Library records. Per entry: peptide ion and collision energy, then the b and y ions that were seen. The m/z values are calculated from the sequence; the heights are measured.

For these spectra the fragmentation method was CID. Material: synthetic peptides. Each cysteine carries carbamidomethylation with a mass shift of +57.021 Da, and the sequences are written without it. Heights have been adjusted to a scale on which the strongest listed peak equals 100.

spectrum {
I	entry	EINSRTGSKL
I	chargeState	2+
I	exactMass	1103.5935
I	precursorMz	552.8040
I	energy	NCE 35
m/z;intensité;attribution
243.134;14;b2
260.197;14;y2
347.229;10;y3
357.177;14;b3
374.719;10;y7^2
404.250;14;y4
423.209;24;b8^2
431.741;57;y8^2
444.209;5;b4
487.257;100;b9^2
488.283;62;y9^2
505.298;29;y5
600.310;33;b5
661.399;14;y6
701.358;10;b6
748.431;24;y7
758.379;14;b7
845.411;48;b8
862.474;71;y8
973.506;14;b9
}

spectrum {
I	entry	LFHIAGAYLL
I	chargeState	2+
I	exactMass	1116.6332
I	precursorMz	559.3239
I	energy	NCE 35
m/z;intensité;attribution
245.186;9;y2
261.160;1;b2
408.249;7;y3
429.248;2;y8^2
437.235;16;b8^2
493.777;100;b9^2
502.782;2;y9^2
511.303;4;b4
536.308;8;y5
582.340;3;b5
607.345;3;y6
710.398;13;b7
873.462;28;b8
986.546;19;b9
}

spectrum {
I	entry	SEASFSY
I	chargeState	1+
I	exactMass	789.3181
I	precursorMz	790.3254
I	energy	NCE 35
m/z;intensité;attribution
269.113;11;y2
288.119;21;b3
375.151;26;b4
416.182;15;y3
503.214;19;y4
522.219;100;b5
574.251;8;y5
609.251;96;b6
}

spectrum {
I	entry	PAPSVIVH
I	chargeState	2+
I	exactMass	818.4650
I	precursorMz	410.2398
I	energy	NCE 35
m/z;intensité;attribution
156.077;9;y1
169.097;32;b2
255.145;3;y2
326.195;88;y6^2
353.182;2;b4
361.713;3;y7^2
368.229;3;y3
452.250;2;b5
467.298;2;y4
554.330;3;y5
565.334;3;b6
651.382;100;y6
664.403;6;b7
722.420;3;y7
}

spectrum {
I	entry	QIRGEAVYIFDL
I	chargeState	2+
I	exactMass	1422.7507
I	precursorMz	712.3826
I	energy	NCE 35
m/z;intensité;attribution
247.129;4;y2
328.180;14;b6^2
394.197;24;y3
398.251;1;b3
459.246;10;b8^2
507.281;20;y4
515.788;49;b9^2
584.315;3;b5
589.322;25;b10^2
646.835;100;b11^2
648.353;4;y11^2
655.352;8;b6
670.345;39;y5
754.421;57;b7
769.413;3;y6
840.450;4;y7
917.484;41;b8
1026.514;2;y9
1030.568;69;b9
1177.636;9;b10
1182.615;2;y10
1292.663;1;b11
}

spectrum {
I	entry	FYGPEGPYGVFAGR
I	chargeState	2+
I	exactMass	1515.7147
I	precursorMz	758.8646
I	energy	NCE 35
m/z;intensité;attribution
232.140;2;y2
303.178;2;y3
311.139;2;b2
368.160;2;b3
433.730;1;y8^2
450.246;21;y4
549.314;3;y5
575.288;26;y11^2
594.256;12;b5
603.799;100;y12^2
606.336;12;y6
651.277;7;b6
685.330;10;y13^2
769.399;1;y7
866.452;29;y8
911.393;4;b8
923.473;37;y9
968.415;1;b9
1052.516;4;y10
1067.483;11;b10
1149.569;9;y11
1206.590;25;y12
1214.552;2;b11
1285.589;6;b12
}

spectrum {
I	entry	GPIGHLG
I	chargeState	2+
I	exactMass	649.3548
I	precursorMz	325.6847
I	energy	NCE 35
m/z;intensité;attribution
155.081;44;b2
189.123;5;y2
248.648;11;y5^2
268.166;27;b3
288.169;8;b6^2
297.174;28;y6^2
383.204;100;y4
462.246;7;b5
496.288;97;y5
}

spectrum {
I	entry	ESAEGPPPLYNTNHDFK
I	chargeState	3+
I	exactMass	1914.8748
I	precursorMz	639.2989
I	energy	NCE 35
m/z;intensité;attribution
294.181;1;y2
417.162;2;b4
438.204;3;y7^2
474.183;2;b5
624.804;5;y10^2
673.330;6;y11^2
721.857;72;y12^2
750.367;100;y13^2
811.858;3;b15^2
814.889;9;y14^2
850.407;9;y15^2
}

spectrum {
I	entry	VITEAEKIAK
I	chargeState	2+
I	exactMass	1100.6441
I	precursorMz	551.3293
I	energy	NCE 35
m/z;intensité;attribution
213.160;17;b2
218.150;5;y2
314.207;5;b3
330.208;2;y6^2
331.234;6;y3
386.216;2;b7^2
394.729;2;y7^2
442.758;2;b8^2
443.250;3;b4
445.253;92;y8^2
459.329;14;y4
478.277;2;b9^2
501.795;28;y9^2
514.287;3;b5
588.372;10;y5
643.330;6;b6
659.409;26;y6
771.425;3;b7
788.451;17;y7
884.509;7;b8
889.499;100;y8
955.546;12;b9
1002.583;2;y9
}

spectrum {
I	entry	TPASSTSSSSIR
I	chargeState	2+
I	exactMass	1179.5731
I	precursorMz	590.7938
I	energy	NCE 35
m/z;intensité;attribution
175.119;2;y1
199.108;11;b2
270.145;20;b3
288.203;3;y2
357.177;17;b4
375.235;6;y3
412.709;1;y8^2
444.209;7;b5
456.225;1;y9^2
462.267;12;y4
491.744;5;y10^2
540.270;100;y11^2
545.257;4;b6
549.299;23;y5
632.289;2;b7
636.331;45;y6
719.321;3;b8
737.379;55;y7
806.353;5;b9
824.411;71;y8
893.385;6;b10
911.443;77;y9
982.480;53;y10
1006.469;2;b11
1079.533;2;y11
}

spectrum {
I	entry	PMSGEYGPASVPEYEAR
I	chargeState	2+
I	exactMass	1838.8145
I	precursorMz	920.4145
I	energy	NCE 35
m/z;intensité;attribution
316.133;2;b3
373.154;2;b4
375.199;1;y3
502.197;8;b5
538.262;7;y4
559.777;1;y10^2
665.260;12;b6
667.305;2;y5
669.820;4;y12^2
722.281;7;b7
762.852;1;y14^2
764.357;100;y6
806.368;4;y15^2
863.426;19;y7
871.888;6;y16^2
890.371;13;b9
950.458;18;y8
977.403;7;b10
1021.495;2;y9
1076.472;22;b11
1118.548;44;y10
1175.569;55;y11
1302.567;3;b13
1338.632;28;y12
1465.630;2;b14
1467.675;2;y13
1524.697;4;y14
1594.673;3;b15
1611.729;6;y15
1665.710;2;b16
}

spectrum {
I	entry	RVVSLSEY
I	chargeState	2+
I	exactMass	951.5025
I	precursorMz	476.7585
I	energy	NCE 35
m/z;intensité;attribution
182.081;42;y1
256.177;1;b2
311.124;7;y2
355.245;11;b3
386.222;9;b7^2
398.156;17;y3
442.277;3;b4
511.240;2;y4
555.361;30;b5
598.272;8;y5
642.393;19;b6
697.340;1;y6
771.436;100;b7
}

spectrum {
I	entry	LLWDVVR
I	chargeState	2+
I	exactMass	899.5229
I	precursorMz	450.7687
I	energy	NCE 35
m/z;intensité;attribution
175.119;1;y1
227.175;28;b2
274.187;3;y2
337.685;8;y5^2
373.256;3;y3
394.227;2;y6^2
413.255;4;b3
488.283;10;y4
528.282;2;b4
627.350;2;b5
674.362;100;y5
726.419;2;b6
787.446;3;y6
}

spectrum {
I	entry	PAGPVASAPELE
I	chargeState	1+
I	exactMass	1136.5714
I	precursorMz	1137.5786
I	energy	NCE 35
m/z;intensité;attribution
422.240;20;b5
487.240;29;y4
493.277;41;b6
558.277;8;y5
580.309;17;b7
645.309;3;y6
651.346;91;b8
716.346;11;y7
748.399;3;b9
877.441;30;b10
912.467;17;y9
969.489;46;y10
990.525;100;b11
1040.526;3;y11
}